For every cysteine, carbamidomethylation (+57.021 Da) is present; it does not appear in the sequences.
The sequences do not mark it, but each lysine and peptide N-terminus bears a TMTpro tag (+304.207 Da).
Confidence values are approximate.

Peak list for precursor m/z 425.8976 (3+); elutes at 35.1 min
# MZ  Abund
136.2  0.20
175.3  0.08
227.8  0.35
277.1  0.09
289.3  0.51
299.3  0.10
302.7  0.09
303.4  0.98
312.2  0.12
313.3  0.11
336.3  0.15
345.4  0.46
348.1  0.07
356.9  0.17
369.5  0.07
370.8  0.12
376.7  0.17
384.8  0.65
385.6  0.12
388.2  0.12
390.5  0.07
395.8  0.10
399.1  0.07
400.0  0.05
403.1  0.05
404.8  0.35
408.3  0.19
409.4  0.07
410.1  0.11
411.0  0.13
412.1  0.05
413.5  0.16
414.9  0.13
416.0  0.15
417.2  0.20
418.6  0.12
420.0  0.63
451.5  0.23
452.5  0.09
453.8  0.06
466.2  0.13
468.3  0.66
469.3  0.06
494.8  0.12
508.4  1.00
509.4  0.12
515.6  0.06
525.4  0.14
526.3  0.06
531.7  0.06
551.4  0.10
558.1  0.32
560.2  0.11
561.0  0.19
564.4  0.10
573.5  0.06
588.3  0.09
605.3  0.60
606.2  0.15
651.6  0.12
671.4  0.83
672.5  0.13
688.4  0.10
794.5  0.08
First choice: YHYYGIR
Match confidence: 0.50
Could also be: YHYYGLR (prob. 0.50)
Mass alone cannot separate the I and L versions.
Neutral mass: 1274.671 Da
Ions assigned (best match): 136.2 [Y immonium] | 175.3 [y1] | 303.4 [b2^2] | 336.3 [y5^2] | 345.4 [y3] | 384.8 [b3^2] | 404.8 [y6^2] | 420.0 [precursor-18^3] | 466.2 [b4^2] | 468.3 [b1] | 469.3 [b1 M+1] | 494.8 [b5^2] | 508.4 [y4] | 509.4 [y4 M+1] | 551.4 [b6^2] | 605.3 [b2] | 606.2 [b2 M+1] | 671.4 [y5] | 672.5 [y5 M+1]

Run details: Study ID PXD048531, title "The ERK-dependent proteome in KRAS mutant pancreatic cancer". Sampled organism(s): Homo sapiens. Cleaved with trypsin. Instrument used: Orbitrap Fusion Lumos. Fragmentation used: CID. Low-resolution MS/MS; allow 0.5 m/z on fragment masses.